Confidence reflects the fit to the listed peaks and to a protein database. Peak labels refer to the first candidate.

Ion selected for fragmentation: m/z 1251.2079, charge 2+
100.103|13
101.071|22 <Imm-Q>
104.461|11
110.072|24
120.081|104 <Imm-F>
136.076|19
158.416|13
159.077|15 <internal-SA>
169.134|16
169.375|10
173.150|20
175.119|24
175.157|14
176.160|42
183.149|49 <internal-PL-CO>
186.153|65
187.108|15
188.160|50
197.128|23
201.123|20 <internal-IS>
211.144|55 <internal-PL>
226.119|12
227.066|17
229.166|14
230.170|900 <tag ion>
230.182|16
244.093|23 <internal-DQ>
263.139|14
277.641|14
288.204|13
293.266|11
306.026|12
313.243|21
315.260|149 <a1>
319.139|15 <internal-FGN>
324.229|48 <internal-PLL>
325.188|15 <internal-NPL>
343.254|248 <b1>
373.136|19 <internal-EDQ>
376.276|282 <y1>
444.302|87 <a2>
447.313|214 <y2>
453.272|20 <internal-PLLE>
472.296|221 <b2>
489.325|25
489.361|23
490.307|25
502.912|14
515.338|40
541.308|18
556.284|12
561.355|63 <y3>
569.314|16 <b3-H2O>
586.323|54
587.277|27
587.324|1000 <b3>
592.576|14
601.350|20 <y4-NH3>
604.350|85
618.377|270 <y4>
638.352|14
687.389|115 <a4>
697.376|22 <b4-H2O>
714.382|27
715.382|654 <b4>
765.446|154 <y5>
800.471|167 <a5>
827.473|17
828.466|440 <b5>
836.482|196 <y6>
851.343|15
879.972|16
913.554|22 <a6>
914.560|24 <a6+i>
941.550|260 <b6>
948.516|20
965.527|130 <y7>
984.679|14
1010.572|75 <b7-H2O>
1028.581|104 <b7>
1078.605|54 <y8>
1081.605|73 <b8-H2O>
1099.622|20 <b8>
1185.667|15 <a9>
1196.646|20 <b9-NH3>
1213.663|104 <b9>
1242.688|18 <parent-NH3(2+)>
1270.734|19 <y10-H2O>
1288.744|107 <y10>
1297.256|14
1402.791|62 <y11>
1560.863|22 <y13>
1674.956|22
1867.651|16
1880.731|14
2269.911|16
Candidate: (tmt)-LEDQIISANPLLEAFGNAK(tmt)
Estimated probability: 99%
Close rivals: none found
Formula: C107[13C]8H187N25[15N]2O34 | Calculated mass: 2500.3943 Da | Mass error: +2.8 ppm | Backbone bonds with an ion: 17 of 18 | Cleavage: one end was not made by the enzyme

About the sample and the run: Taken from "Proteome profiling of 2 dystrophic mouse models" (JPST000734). Origin (species): Mus musculus. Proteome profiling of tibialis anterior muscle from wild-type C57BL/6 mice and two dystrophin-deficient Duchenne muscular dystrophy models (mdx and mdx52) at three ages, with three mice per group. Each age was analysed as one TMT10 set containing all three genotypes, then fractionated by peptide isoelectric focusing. Sample conditions: strain: C57BL/6 background; material: tibialis anterior muscle; health: mixed: healthy and Duchenne muscular dystrophy models; time: 16 weeks of age; multiplexed genotypes: wild type, mdx, mdx52 (3 mice each); fraction: IEF fraction 24. Digest: trypsin. For these measurements the instrument was Q Exactive and fragmentation was done by HCD.